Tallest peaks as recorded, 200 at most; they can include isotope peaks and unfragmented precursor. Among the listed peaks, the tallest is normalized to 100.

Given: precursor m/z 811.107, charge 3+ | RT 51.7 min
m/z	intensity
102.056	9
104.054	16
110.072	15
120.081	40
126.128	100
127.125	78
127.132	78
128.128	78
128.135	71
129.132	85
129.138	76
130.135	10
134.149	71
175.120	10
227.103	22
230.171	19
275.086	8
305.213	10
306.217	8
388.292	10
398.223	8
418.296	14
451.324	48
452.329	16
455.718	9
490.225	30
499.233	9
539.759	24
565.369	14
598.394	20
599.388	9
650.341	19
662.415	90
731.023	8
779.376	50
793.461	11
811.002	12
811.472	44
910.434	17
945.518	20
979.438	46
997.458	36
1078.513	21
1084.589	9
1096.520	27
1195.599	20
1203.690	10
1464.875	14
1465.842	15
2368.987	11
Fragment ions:
- 451.324: y1
- 565.369: y2
- 662.415: y3
- 650.341: b3
- 779.376: b4
- 910.434: b5
- 997.458: b6
- 1096.520: b7
- 1195.599: b8
- 979.438: b6-H2O
- 1078.513: b7-H2O
- 102.056: imm(E)
- 104.054: imm(M)
- 120.081: imm(F)
- 126.128: reporter
- 127.125: reporter
- 127.132: reporter
- 128.128: reporter
- 128.135: reporter
- 129.132: reporter
- 129.138: reporter
- 130.135: reporter
- 134.149: reporter
- 452.329: y1+i
Matches:
1) (+304.21)-ESEEMSVVFISNLPNK(+304.21) [0.99]
Cleavages seen: 9 of 15; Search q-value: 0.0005; Observed mass: 2430.299 Da

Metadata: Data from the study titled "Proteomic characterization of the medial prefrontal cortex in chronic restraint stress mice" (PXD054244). In terms of species, the sample is from Mus musculus. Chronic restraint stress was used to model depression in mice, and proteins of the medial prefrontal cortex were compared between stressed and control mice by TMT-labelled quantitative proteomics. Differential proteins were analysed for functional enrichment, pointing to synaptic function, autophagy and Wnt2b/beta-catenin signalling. Experimental condition: material: medial prefrontal cortex. Digested with trypsin. The mass spectrometer was Orbitrap Fusion Lumos.